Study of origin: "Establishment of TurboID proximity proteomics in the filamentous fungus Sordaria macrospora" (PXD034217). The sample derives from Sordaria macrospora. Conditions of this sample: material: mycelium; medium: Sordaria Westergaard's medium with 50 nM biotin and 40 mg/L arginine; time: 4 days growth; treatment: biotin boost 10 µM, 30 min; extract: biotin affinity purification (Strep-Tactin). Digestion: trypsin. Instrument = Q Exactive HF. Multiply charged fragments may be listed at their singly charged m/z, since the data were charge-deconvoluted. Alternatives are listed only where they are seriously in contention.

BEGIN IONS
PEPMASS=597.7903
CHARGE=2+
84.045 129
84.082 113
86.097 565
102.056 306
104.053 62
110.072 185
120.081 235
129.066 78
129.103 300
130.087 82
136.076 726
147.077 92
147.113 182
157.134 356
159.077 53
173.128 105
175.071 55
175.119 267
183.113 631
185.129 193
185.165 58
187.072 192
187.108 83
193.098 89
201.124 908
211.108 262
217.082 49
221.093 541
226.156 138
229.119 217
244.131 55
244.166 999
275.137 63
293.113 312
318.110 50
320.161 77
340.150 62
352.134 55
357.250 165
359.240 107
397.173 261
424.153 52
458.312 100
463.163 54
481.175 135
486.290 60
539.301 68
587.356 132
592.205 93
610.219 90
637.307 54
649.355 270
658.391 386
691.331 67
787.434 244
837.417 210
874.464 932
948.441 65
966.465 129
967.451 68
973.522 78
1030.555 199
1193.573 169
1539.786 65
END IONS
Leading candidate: EVEGMYEIPK, secure, 99%
Molecular formula: C53H83N11O18S | Error: +1.9 ppm | Explained intensity: 53% | From protein: Aminotransferase class V domain-containing protein (SMACR_07302, A0A8S8ZNT8) | Residues: 393-402 | Taxon: Sordaria macrospora | Neutral mass: 1193.566 Da
Peak assignments:
- immonium E-H2O, 84.05
- immonium K-NH3, 84.08
- immonium L/I, 86.10
- a1, 102.06
- immonium M, 104.05
- y1-H2O, 129.10
- y1-NH3, 130.09
- immonium Y, 136.08
- y1, 147.11
- int. EG-CO, 159.08
- int. EG, 187.07
- a2, 201.12
- b2-H2O, 211.11
- y2-H2O, 226.16
- b2, 229.12
- y2, 244.17
- int. YE, 293.11
- int. EGM, 318.11
- b3-H2O, 340.15
- int. GMY, 352.13
- y3, 357.25
- b4-H2O, 397.17
- int. MYE, 424.15
- int. EGMY, 481.18
- y4, 486.29
- y5, 649.36
- y7, 837.42
- y8, 966.47